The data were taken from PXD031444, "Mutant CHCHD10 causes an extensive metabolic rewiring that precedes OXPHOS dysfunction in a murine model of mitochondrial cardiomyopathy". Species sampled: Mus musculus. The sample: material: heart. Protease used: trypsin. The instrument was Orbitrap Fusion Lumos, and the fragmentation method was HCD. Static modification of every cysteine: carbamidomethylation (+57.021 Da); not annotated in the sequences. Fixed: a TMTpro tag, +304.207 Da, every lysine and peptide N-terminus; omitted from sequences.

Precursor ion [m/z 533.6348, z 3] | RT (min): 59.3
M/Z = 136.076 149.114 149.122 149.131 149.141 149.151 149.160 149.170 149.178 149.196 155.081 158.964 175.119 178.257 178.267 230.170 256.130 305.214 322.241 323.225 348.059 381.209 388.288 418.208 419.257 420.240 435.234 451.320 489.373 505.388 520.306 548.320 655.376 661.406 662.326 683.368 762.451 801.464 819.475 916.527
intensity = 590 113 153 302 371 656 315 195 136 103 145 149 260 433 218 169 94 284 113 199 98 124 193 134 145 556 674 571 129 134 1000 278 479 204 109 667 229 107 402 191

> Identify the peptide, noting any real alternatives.
SAGYPGTLIPYR - 99%

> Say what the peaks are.
520.306 -> b3, 435.234 -> y3, 683.368 -> b4, 136.076 -> Y immonium, 655.376 -> a4, 819.475 -> y7, 305.214 -> intact tag, 548.320 -> y4, 175.119 -> y1, 762.451 -> y6, 661.406 -> y5, 916.527 -> y8, 155.081 -> PG internal, 418.208 -> y3-17, 801.464 -> y7-18, 256.130 -> PGT internal